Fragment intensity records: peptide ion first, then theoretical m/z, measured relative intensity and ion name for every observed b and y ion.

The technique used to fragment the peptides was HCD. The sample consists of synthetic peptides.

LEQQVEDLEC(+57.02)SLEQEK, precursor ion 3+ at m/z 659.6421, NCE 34
147.113  46% <y1>; 243.134  40% <b2>
276.155  17% <y2>; 404.214  21% <y3>
533.257  30% <y4>; 646.341  40% <y5>
733.373  100% <y6>

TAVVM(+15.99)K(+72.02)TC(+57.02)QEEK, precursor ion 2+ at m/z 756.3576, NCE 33
147.113  100% <y1>; 173.092  81% <b2>
272.160  51% <b3>; 276.155  75% <y2>
371.229  10% <b4>; 405.198  5% <y3>
518.264  7% <b5>; 533.257  6% <y4>

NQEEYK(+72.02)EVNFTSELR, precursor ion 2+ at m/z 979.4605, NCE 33
175.119  97% <y1>; 243.109  84% <b2>
288.203  29% <y2>; 372.151  48% <b3>
501.194  16% <b4>; 504.278  19% <y4>
605.325  23% <y5>; 664.257  10% <b5>
752.394  25% <y6>; 866.437  65% <y7>
965.505  54% <y8>; 1094.548  100% <y9>
1294.664  76% <y10>; 1457.727  64% <y11>
1586.770  45% <y12>; 1715.812  29% <y13>

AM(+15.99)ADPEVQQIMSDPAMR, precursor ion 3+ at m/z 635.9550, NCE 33
175.119  13% <y1>; 219.080  13% <b2>
237.628  2% <y4++>; 290.117  4% <b3>
306.159  1% <y2>; 377.197  2% <y3>
405.144  18% <b4>; 474.249  100% <y4>
502.197  3% <b5>; 589.276  6% <y5>
631.239  33% <b6>; 676.308  25% <y6>
730.308  20% <b7>; 807.349  51% <y7>
858.366  9% <b8>; 920.433  21% <y8>
986.425  12% <b9>; 1048.491  12% <y9>
1099.509  2% <b10>; 1176.550  2% <y10>

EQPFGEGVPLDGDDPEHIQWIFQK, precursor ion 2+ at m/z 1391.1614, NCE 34
258.108  69% <b2>; 275.171  25% <y2>
422.240  83% <y3>; 535.324  32% <y4>
721.403  42% <y5>; 745.315  34% <b7>
844.384  44% <b8>; 849.462  54% <y6>
1325.700  100% <y10>; 1937.939  40% <y16>

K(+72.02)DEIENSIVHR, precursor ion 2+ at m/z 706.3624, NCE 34
175.119  100% <y1>; 312.178  36% <y2>
316.150  56% <b2>; 411.246  27% <y3>
445.193  67% <b3>; 558.277  31% <b4>
725.405  40% <y6>; 854.448  46% <y7>
967.532  16% <y8>; 1211.601  13% <y10>

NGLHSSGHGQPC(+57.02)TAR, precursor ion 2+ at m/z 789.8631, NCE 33
172.072  5% <b2>; 175.119  23% <y1>
246.156  24% <y2>; 790.359  100% <b8>
847.381  3% <b9>; 1333.570  9% <b13>

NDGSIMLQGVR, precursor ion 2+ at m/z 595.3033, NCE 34
175.119  28% <y1>; 230.077  39% <b2>
287.099  11% <b3>; 331.209  18% <y3>
374.131  14% <b4>; 459.267  20% <y4>
572.352  42% <y5>; 703.392  100% <y6>
816.476  46% <y7>; 903.508  22% <y8>
960.530  47% <y9>; 1075.556  7% <y10>